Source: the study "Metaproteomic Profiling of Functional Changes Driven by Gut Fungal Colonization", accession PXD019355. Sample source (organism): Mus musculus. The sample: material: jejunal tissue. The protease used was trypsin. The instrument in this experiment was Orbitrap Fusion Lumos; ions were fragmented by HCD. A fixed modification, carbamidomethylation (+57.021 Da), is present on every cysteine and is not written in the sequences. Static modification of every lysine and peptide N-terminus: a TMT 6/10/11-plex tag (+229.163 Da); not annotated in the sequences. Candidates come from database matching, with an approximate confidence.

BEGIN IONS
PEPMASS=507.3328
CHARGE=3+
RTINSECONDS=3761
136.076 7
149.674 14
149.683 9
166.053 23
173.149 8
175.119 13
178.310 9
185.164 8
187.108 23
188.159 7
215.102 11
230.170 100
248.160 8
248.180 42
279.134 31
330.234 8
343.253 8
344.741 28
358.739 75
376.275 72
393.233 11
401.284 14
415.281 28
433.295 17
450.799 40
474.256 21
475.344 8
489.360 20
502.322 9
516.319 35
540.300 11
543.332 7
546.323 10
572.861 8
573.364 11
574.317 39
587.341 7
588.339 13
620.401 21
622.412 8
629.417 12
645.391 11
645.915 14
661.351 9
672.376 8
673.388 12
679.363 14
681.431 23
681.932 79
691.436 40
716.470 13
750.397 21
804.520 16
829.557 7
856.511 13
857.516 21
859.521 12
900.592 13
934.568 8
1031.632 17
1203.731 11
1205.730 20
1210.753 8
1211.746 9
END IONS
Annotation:
- y1 +K, 376.275
- y2 +I, 489.360
- y3 +M, 620.401
- y4 +A, 691.436
- y5 +I, 804.520
- b2 +KE, 716.470
- b2 2+, 358.739
- b3 +I, 829.557
- b3 2+, 415.281
- b4 +A, 900.592
- b4 2+, 450.799
- b5 +M, 1031.632
- b5 2+, 516.319
- b6 2+ +I, 572.861
- cleaved tag, 230.170
- b6 2+ iso1, 573.364
Candidates, best first:
1) KEIAMIK [99%]
Monoisotopic mass: 1518.9776 Da; Mass error: -0.7 ppm; Intensity explained: 41%; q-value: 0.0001; Species: Mus musculus; Observed mass: 1518.977 Da